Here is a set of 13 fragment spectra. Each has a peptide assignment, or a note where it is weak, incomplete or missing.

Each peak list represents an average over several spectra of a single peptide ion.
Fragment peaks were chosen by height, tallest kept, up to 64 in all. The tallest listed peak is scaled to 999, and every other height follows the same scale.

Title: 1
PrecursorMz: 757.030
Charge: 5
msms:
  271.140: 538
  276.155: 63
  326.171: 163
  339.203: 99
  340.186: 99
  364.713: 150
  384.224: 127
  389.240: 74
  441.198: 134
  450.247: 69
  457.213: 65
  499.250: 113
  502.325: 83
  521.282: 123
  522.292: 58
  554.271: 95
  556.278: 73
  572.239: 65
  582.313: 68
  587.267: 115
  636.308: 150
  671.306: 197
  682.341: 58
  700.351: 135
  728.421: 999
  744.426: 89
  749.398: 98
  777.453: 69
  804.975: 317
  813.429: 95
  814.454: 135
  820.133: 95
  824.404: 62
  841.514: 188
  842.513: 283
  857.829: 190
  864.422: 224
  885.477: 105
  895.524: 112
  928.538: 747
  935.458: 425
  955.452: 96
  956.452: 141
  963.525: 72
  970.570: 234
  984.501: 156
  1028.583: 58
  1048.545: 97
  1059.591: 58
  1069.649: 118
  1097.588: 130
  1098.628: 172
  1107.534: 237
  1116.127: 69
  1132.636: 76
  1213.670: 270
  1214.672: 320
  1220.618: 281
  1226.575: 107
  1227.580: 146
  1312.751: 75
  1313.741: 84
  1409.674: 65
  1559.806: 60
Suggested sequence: IDTEGALLGNIILQVLESHGVPTVNKVQLGTTPVVR 90%
Calculated monoisotopic mass: 3780.1149 Da
Residues whose order the peaks leave open: I1-A6, G9-N10, E17-V21, P22-K26, L29-R36
Fragment ions: 441.20 -> b4-H2O, 587.27 -> b6, 682.34 -> b7-H2O, 700.35 -> b7, 744.43 -> y21^3+, 777.45 -> y22^3+, 804.98 -> y15^2+, 813.43 -> b8, 820.13 -> y23^3+, 842.51 -> y8, 857.83 -> y24^3+, 895.52 -> y25^3+, 970.57 -> y9, 984.50 -> b10, 1059.59 -> y20^2+, 1069.65 -> y10, 1097.59 -> b11, 1116.13 -> y21^2+

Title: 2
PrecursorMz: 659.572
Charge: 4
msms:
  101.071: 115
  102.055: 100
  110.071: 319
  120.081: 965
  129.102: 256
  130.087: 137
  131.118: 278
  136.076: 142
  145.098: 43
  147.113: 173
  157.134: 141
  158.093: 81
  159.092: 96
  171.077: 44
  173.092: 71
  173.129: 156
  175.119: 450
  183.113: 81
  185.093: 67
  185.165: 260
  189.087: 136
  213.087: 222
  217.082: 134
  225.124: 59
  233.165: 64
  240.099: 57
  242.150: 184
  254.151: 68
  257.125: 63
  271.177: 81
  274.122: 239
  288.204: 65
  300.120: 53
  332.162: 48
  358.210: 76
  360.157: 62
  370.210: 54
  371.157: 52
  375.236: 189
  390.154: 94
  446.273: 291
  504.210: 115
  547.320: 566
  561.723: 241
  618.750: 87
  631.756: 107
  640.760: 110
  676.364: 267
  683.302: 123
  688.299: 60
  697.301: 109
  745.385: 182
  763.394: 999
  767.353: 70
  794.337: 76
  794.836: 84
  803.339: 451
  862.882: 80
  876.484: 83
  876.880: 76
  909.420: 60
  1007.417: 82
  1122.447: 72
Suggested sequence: IQQQQDIDNGM(+15.99)LPDFISETASIR 90%
Calculated monoisotopic mass: 2634.2595 Da
Residues whose order the peaks leave open: I1-Q2, Q4-F15
Fragment ions: 101.07 -> immonium Q, 102.06 -> immonium E, 120.08 -> immonium F, 145.10 -> TA-CO internal, 158.09 -> y1-NH3, 173.09 -> TA internal, 175.12 -> y1, 185.09 -> PD-CO internal, 189.09 -> SE-CO internal, 213.09 -> PD internal, 217.08 -> SE internal, 225.12 -> b2-NH3, 242.15 -> b2, 257.13 -> QQ internal, 271.18 -> y2-NH3, 288.20 -> y2, 358.21 -> y3-NH3, 360.16 -> PDF internal, 370.21 -> b3, 375.24 -> y3, 446.27 -> y4, 547.32 -> y5, 676.36 -> y6, 745.39 -> y7-H2O, 763.39 -> y7, 876.48 -> y8

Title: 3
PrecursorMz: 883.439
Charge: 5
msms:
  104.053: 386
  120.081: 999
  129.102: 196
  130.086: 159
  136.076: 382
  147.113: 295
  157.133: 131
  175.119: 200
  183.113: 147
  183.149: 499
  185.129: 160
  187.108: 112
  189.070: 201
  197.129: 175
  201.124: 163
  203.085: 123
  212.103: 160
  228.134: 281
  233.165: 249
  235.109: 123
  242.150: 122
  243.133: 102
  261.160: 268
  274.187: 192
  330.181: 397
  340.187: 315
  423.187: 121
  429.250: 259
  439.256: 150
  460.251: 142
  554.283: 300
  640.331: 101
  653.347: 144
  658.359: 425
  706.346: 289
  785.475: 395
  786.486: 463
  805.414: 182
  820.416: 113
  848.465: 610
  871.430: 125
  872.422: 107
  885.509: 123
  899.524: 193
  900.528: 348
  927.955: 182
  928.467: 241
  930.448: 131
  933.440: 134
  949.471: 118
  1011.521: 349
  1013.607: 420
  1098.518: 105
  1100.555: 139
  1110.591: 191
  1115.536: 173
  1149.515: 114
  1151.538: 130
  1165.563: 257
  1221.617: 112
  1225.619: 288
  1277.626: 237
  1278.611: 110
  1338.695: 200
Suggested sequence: IAPIFFN(+0.98)TMEDAGALPIEVDVSNLNMGDVIDVYPYKGEVR 55%; else IAPIFFNTMEDAGALPIEVDVSN(+0.98)LNMGDVIDVYPYKGEVR 25%; else IAPIFFNTMEDAGALPIEVDVSNLN(+0.98)MGDVIDVYPYKGEVR 10%
The fragments leave the site open.
Fragment ions (best match): 104.05 -> immonium M, 120.08 -> immonium F, 136.08 -> immonium Y, 157.13 -> a2, 175.12 -> y1, 185.13 -> b2, 242.15 -> GAL internal, 274.19 -> y2, 340.19 -> PIE internal, 429.25 -> APIF internal, 439.26 -> PIEV internal, 460.25 -> y4, 554.28 -> PIEVD internal, 653.35 -> PIEVDV internal, 805.41 -> y14^2+, 848.47 -> y7, 927.96 -> y16^2+, 928.47 -> y16^2+ M+1, 1011.52 -> y8, 1110.59 -> y9, 1165.56 -> b10, 1225.62 -> y10, 1338.70 -> y11

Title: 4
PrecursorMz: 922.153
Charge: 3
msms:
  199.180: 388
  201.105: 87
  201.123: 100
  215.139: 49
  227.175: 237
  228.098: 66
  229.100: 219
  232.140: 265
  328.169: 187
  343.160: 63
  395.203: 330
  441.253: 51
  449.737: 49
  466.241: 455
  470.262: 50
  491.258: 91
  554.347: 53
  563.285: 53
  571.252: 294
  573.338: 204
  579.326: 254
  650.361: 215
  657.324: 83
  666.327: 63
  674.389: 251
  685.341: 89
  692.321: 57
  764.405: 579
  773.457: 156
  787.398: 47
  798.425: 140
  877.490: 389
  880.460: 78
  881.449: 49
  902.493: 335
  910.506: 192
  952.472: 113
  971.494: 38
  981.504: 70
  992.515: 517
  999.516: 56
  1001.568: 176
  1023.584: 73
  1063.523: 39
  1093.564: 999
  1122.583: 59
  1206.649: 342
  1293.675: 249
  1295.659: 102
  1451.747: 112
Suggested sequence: ILPMVQ(+0.98)DILTTSGTSLTDINALAYGR 99%
Calculated monoisotopic mass: 2763.4364 Da
Residues whose order the peaks leave open: P3-S12, G13-T14, G25-R26
Fragment ions: 199.18 -> a2, 201.11 -> PM-CO internal, 201.12 -> SL internal, 215.14 -> LT internal, 227.18 -> b2, 229.10 -> PM internal, 232.14 -> y2, 328.17 -> PMV internal, 343.16 -> DIN internal, 395.20 -> y3, 441.25 -> LPMV internal, 466.24 -> y4, 579.33 -> y5, 650.36 -> y6, 764.41 -> y7, 877.49 -> y8, 992.52 -> y9, 1093.56 -> y10, 1206.65 -> y11, 1293.68 -> y12, 1451.75 -> y14

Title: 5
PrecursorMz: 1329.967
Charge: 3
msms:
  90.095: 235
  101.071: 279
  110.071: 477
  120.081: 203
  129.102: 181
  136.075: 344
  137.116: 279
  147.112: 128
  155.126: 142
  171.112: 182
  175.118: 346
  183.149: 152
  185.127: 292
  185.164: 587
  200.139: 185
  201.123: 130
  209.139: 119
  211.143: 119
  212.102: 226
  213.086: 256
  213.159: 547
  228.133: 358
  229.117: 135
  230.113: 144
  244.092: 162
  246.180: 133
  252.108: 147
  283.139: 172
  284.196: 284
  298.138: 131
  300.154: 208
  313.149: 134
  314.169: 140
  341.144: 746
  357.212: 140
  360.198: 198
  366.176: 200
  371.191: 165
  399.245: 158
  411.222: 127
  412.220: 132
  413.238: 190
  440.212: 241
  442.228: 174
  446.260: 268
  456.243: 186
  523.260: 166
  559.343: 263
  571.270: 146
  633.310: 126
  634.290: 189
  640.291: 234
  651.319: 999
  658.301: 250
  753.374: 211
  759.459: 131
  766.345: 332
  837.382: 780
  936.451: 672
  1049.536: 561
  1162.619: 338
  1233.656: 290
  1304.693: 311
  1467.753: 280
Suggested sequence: IVAEAAC(+57.02)AEGETIHN(+0.98)MPGGATPDQVYAALLVADQYGQR 90%
Calculated monoisotopic mass: 3986.8779 Da
Residues whose order the peaks leave open: I1-V2, A5-V25, G36-Q37
Fragment ions: 101.07 -> immonium Q, 110.07 -> immonium H, 136.08 -> immonium Y, 171.11 -> VA internal, 175.12 -> y1, 185.13 -> AL internal, 185.16 -> a2, 200.14 -> QV-CO internal, 212.10 -> PGG internal, 213.09 -> PD internal, 213.16 -> b2, 228.13 -> QV internal, 230.11 -> GAT internal, 244.09 -> DQ internal, 283.14 -> PGGA internal, 284.20 -> b3, 300.15 -> VAE internal, 341.14 -> PDQ internal, 360.20 -> y3, 366.18 -> IHN(+0.98) internal, 371.19 -> VAEA internal, 413.24 -> b4, 440.21 -> PDQV internal, 523.26 -> y4, 634.29 -> y5-NH3, 651.32 -> y5, 766.35 -> y6, 837.38 -> y7, 936.45 -> y8, 1049.54 -> y9, 1162.62 -> y10, 1233.66 -> y11, 1304.69 -> y12, 1467.75 -> y13

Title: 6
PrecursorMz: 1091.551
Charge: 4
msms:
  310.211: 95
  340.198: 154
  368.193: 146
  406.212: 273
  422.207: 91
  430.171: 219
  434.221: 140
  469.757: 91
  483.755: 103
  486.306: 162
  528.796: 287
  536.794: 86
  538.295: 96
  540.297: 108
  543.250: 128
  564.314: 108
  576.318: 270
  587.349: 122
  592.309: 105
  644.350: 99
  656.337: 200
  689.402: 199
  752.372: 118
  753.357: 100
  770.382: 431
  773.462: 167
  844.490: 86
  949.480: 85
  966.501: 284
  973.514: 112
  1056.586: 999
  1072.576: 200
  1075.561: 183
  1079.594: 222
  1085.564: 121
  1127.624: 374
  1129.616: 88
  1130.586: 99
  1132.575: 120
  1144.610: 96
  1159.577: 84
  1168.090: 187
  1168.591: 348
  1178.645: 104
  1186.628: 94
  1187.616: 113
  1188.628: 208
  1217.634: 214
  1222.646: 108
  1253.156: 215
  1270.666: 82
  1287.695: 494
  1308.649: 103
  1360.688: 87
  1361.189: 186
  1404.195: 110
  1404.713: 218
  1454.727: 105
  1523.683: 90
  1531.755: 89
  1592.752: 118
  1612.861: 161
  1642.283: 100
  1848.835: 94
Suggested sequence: KFGVEVIAETNVPLDPN(+0.98)VHQ(+0.98)AIAM(+15.99)VESDDVAPGNVLGIMQK 90%
Calculated monoisotopic mass: 4362.1763 Da
Residues whose order the peaks leave open: K1-I7, E9-N11, P13-D15, P16-I22, A23-V30, P32-V35, G37-I38, M39-K41
Fragment ions: 310.21 -> VPL internal, 368.19 -> PGNV internal, 406.21 -> y3, 528.80 -> y10^2+, 538.30 -> PGNVLG internal, 564.31 -> y11^2+, 576.32 -> y5, 644.35 -> b12^2+, 689.40 -> y6, 773.46 -> b7, 844.49 -> b8, 1056.59 -> y10, 1075.56 -> prec-CH4SO^4+, 1127.62 -> y11, 1187.62 -> b22^2+, 1188.63 -> b11, 1270.67 -> b12-NH3, 1287.70 -> b12, 1612.86 -> b15

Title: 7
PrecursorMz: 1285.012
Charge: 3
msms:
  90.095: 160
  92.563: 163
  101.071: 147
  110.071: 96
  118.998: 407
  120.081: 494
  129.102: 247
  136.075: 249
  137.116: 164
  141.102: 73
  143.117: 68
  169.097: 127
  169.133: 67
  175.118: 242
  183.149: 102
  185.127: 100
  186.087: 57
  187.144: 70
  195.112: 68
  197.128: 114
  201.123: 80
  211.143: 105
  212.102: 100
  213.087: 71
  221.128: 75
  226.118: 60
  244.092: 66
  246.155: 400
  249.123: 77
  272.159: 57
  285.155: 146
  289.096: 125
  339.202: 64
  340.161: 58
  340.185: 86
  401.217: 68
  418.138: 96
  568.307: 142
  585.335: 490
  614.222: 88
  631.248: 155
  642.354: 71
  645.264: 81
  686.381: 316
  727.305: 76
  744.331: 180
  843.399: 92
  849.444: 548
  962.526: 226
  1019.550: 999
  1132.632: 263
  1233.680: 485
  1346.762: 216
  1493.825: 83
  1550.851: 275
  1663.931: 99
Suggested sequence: ICGGAENVVKTETQQTFVNGLLGFITLGIYTPLEAR 90%
Calculated monoisotopic mass: 3852.0132 Da
Residues whose order the peaks leave open: I1-N7, K10-L21, P32-E34
Fragment ions: 101.07 -> immonium Q, 120.08 -> immonium F, 136.08 -> immonium Y, 175.12 -> y1, 183.15 -> PL-CO internal, 186.09 -> GGA internal, 211.14 -> PL internal, 221.13 -> TF-CO internal, 244.09 -> EN internal, 246.16 -> y2, 249.12 -> TF internal, 272.16 -> TLG internal, 285.16 -> NGL internal, 289.10 -> CGGA internal, 340.19 -> PLE internal, 568.31 -> y5-NH3, 585.34 -> y5, 645.26 -> b7, 686.38 -> y6, 727.31 -> b8-NH3, 744.33 -> b8, 843.40 -> b9, 849.44 -> y7, 962.53 -> y8, 1019.55 -> y9, 1132.63 -> y10, 1233.68 -> y11, 1346.76 -> y12, 1493.83 -> y13, 1550.85 -> y14, 1663.93 -> y15

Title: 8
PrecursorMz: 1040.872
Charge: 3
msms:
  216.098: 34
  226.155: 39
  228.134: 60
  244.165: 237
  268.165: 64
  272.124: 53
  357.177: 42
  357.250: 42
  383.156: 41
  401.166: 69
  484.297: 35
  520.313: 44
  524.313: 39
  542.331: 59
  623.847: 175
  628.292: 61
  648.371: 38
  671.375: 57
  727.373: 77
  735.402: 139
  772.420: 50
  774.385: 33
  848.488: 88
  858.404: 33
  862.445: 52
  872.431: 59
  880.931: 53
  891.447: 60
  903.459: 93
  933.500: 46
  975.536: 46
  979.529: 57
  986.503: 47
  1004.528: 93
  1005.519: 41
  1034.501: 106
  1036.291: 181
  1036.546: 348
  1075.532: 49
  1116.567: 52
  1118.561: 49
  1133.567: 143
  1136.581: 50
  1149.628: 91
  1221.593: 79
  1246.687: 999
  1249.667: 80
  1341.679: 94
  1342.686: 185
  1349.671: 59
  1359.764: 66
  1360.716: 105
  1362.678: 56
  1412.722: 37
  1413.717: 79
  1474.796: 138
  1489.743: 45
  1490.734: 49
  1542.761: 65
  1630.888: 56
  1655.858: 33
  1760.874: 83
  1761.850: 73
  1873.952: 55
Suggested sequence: IKNSVETMMVN(+0.98)LEGVDIPLGMISQYLPK 99%
Calculated monoisotopic mass: 3119.5957 Da
Residues whose order the peaks leave open: I1-V5, N11-E13, G14-V15, P27-K28
Fragment ions: 216.10 -> SQ internal, 226.16 -> y2-H2O, 244.17 -> y2, 268.17 -> PLG internal, 272.12 -> GVD internal, 357.25 -> y3, 401.17 -> EGVD internal, 520.31 -> y4, 524.31 -> b5-H2O, 542.33 -> b5, 623.85 -> y11^2+, 648.37 -> y5, 671.38 -> b6, 735.40 -> y6, 772.42 -> b7, 848.49 -> y7, 903.46 -> b8, 979.53 -> y8, 1034.50 -> b9, 1036.55 -> y9, 1133.57 -> b10, 1149.63 -> y10, 1246.69 -> y11, 1359.76 -> y12, 1474.80 -> y13, 1490.73 -> b13, 1630.89 -> y15, 1761.85 -> b16

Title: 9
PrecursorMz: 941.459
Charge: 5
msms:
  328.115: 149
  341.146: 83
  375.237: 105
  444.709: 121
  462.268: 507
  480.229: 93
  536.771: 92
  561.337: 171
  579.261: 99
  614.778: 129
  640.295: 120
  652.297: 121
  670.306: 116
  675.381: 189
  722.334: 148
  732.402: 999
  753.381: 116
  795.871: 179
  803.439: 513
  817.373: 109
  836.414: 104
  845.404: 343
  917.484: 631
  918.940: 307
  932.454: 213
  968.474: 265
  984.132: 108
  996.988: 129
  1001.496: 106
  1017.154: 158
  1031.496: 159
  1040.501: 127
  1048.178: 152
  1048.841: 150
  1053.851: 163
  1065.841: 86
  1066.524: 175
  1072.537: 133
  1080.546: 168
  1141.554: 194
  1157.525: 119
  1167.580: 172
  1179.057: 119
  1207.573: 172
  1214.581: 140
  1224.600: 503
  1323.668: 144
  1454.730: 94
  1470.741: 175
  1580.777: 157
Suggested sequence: IAPDDGALTFAAESALPGSPTHISTDHQGQ(+0.98)FVFVGSYNAGNVSVTR 45%; else IAPDDGALTFAAESALPGSPTHISTDHQ(+0.98)GQFVFVGSYNAGNVSVTR 45%
The fragments leave the site open.
Fragment ions (best match): 328.12 -> PDD internal, 375.24 -> y3, 462.27 -> y4, 561.34 -> y5, 640.30 -> b7, 675.38 -> y6, 732.40 -> y7, 753.38 -> b8, 803.44 -> y8, 836.41 -> b9-H2O, 917.48 -> y9, 1001.50 -> b10, 1072.54 -> b11, 1080.55 -> y10, 1167.58 -> y11, 1207.57 -> y12-NH3, 1224.60 -> y12, 1323.67 -> y13, 1470.74 -> y14, 1580.78 -> y30^2+

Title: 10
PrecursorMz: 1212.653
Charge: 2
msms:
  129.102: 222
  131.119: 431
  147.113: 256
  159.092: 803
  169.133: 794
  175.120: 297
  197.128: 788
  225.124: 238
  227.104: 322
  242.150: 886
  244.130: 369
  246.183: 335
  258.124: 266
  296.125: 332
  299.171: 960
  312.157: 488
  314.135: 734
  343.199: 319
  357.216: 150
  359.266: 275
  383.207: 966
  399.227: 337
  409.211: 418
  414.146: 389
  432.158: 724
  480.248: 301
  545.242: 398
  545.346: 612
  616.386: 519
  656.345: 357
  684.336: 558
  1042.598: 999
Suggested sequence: IQGMDPVWVTAAIPESIAWLVK 90%
Calculated monoisotopic mass: 2423.2923 Da
Residues whose order the peaks leave open: I1-Q2, M4-D5, P6-I13, P14-I17
Fragment ions: 129.10 -> y1-H2O, 147.11 -> y1, 159.09 -> immonium W, 225.12 -> b2-NH3, 242.15 -> b2, 244.13 -> TAA internal, 246.18 -> y2, 296.13 -> PES-H2O internal, 299.17 -> b3, 312.16 -> DPV internal, 314.14 -> PES internal, 343.20 -> VTAA internal, 357.22 -> TAAI internal, 359.27 -> y3, 383.21 -> PVW internal, 432.16 -> QGMD internal, 545.24 -> b5, 545.35 -> y4, 616.39 -> y5, 684.34 -> PESIAW internal, 1042.60 -> y9

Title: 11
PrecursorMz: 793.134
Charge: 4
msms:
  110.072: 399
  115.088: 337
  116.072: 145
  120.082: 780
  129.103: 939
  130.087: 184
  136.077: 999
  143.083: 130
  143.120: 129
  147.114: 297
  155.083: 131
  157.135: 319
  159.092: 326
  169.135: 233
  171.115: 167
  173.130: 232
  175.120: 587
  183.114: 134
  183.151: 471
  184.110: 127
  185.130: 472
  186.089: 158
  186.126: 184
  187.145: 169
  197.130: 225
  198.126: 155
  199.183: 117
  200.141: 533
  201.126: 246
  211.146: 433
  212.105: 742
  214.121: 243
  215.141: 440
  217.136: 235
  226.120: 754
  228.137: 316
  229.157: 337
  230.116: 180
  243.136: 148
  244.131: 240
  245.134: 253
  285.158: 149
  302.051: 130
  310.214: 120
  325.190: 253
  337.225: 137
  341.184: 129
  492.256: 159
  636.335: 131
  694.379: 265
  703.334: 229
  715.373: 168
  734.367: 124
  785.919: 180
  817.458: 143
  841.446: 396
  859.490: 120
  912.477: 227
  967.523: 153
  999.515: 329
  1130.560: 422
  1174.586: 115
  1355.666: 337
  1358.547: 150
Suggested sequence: IAATMEN(+0.98)AQKGEIMPN(+0.98)IPQMSAFWYAVR 90%
Calculated monoisotopic mass: 3168.5082 Da
Residues whose order the peaks leave open: I1-A2, A3-I17, P18-Q19, W24-V27
Fragment ions: 120.08 -> immonium F, 136.08 -> immonium Y, 157.14 -> a2, 159.09 -> immonium W, 175.12 -> y1, 185.13 -> b2, 226.12 -> AAT-H2O internal, 244.13 -> AAT internal, 694.38 -> y5, 841.45 -> y6, 912.48 -> y7, 999.52 -> y8, 1130.56 -> y9, 1355.67 -> y11

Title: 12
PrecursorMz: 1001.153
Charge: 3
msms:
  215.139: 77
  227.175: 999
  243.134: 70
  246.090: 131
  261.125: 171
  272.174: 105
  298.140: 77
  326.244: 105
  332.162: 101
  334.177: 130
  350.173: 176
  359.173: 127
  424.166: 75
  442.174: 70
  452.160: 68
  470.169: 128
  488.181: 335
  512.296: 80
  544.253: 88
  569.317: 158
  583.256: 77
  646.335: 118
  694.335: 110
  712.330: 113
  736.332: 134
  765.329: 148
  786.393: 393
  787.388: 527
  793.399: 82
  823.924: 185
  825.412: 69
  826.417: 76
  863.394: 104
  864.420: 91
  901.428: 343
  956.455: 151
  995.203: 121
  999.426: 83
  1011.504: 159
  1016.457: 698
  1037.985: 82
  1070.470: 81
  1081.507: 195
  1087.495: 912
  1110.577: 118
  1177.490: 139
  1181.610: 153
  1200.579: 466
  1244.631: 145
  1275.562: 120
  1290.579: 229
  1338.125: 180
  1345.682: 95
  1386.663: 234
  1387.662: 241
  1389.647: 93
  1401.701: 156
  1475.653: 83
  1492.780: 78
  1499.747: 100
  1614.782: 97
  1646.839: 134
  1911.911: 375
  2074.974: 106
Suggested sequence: IIVPGMSDIYPAEDLWLAN(+0.98)N(+0.98)SMGSHLR 90%
Calculated monoisotopic mass: 3000.4361 Da
Residues whose order the peaks leave open: P4-E13, D14-L15, W16-N20, S21-M22, S24-R27
Fragment ions: 227.18 -> b2, 298.14 -> PAE internal, 326.24 -> b3, 332.16 -> YPA internal, 488.18 -> PGMSD internal, 512.30 -> y4, 569.32 -> y5, 694.34 -> y12^2+, 712.33 -> PAEDLW internal, 787.39 -> y7, 999.43 -> y9-H2O, 1070.47 -> y10-H2O, 1386.66 -> b13, 1387.66 -> y12, 1614.78 -> b15

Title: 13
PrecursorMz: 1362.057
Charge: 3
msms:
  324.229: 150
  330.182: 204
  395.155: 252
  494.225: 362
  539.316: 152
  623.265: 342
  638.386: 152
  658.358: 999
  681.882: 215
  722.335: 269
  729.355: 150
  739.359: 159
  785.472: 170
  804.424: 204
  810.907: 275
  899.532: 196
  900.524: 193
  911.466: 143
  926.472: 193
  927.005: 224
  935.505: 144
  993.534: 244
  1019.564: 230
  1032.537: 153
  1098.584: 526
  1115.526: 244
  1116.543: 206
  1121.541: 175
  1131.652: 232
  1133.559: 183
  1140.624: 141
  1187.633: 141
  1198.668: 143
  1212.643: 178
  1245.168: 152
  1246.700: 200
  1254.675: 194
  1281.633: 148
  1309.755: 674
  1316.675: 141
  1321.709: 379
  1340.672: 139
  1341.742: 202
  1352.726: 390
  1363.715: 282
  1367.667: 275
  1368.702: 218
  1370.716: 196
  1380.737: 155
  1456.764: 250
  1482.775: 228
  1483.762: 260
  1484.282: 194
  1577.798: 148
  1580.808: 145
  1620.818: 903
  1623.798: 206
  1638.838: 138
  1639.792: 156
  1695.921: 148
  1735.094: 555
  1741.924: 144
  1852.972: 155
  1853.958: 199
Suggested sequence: IAANGGLIVSC(+57.02)QPVPDSPLDKPEIVAAMALAAEQAGAVAIR 60%; else VMDTPLTLSHAVNMAGLIQATAHWLLTERPFKHQEK 5%; else something else 35%
More than one peptide fits the precursor and some of the fragments.
Fragment ions (best match): 785.47 -> y8, 1246.70 -> y25^2+, 1321.71 -> b26^2+, 1352.73 -> y27^2+, 1363.72 -> b14-NH3, 1380.74 -> b14

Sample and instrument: Taxon: Escherichia coli. For these spectra the fragmentation method was HCD.